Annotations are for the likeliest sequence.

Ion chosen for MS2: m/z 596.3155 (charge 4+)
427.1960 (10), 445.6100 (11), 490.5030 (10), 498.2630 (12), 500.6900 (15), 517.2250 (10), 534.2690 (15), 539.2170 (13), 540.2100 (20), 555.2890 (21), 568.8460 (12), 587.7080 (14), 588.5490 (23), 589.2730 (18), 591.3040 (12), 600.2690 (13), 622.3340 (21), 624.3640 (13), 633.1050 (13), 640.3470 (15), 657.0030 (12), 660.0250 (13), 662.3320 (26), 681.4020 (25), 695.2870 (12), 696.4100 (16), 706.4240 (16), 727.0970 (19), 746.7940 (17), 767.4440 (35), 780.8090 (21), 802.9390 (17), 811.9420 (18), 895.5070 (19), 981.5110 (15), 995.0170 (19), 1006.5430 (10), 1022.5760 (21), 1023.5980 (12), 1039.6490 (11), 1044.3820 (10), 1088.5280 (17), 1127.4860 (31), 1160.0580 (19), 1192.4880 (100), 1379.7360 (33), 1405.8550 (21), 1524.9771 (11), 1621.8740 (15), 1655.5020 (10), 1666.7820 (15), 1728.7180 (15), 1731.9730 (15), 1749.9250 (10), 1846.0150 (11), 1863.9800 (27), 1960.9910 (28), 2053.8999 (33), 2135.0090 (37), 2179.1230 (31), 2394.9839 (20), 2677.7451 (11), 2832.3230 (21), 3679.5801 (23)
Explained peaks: 427.1960 is y3 +HDR, 555.2890 is y4 +K, 767.4440 is y6 +IV, 895.5070 is y7 +Q, 1023.5980 is y8 +K, 568.8460 is y9++ +L, 1621.8740 is y13, 1749.9250 is y14 +Q, 1863.9800 is y15 +N, 660.0250 is y16+++ +N, 1006.5430 is y8-NH3, 681.4020 is y11-NH3++, 802.9390 is y13-NH3++, 1731.9730 is y14-H2O, 1846.0150 is y15-H2O, 1960.9910 is y16-NH3
Call: TGVFNNQENEILKQIVKHDR
Match confidence: 99%
Mods: none
Mass error: -5.1 ppm
Cleavages seen: 10 of 19
Protein: Potassium/sodium hyperpolarization-activated cyclic nucleotide-gated channel 1 (Hcn1, Q9JKB0)
Species: Rattus norvegicus
Precursor neutral mass: 2381.233 Da
Order not shown by the fragments: T1-F4, E8-I11, I15-V16, H18-R20

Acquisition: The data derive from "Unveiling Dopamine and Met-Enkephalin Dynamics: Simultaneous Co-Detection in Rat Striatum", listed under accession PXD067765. The sample is from Rattus norvegicus. These are peptides measured without any protease digest. Run on timsTOF Pro 2.